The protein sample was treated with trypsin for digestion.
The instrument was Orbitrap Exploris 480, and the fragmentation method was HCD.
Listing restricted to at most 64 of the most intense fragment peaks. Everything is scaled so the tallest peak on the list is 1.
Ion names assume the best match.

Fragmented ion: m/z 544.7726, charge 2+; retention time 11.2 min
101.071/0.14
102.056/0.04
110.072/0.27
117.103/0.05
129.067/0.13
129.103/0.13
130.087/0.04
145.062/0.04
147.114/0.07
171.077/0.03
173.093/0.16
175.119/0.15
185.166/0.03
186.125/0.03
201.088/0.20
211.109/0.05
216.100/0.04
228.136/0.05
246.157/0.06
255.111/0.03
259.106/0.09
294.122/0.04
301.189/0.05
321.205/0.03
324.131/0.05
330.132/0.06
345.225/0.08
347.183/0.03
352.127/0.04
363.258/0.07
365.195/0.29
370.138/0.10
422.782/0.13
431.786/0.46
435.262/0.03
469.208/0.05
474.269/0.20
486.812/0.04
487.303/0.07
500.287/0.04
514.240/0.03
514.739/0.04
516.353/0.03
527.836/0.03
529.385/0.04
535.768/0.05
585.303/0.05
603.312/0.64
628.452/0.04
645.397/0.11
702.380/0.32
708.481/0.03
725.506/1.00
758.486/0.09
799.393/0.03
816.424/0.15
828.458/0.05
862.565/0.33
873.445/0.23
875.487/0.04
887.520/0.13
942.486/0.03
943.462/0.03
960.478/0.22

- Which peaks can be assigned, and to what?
  * 175.119 = y1
* 246.157 = y2
* 345.225 = y3
* 474.269 = y4
* 603.312 = y5
* 702.380 = y6
* 816.424 = y7
* 873.445 = y8
* 960.478 = y9
* 129.067 = b2
* 216.100 = b3
* 585.303 = y5-H2O
* 799.393 = y7-NH3
* 255.111 = b4-H2O
* 370.138 = b5-NH3
* 469.208 = b6-NH3
* 101.071 = a2
* 535.768 = prec-H2O²⁺
* 259.106 = int(SGN)
* 102.056 = Imm-E

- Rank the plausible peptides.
  GASGNVEEVAR
Probability: 99%
Could also be: none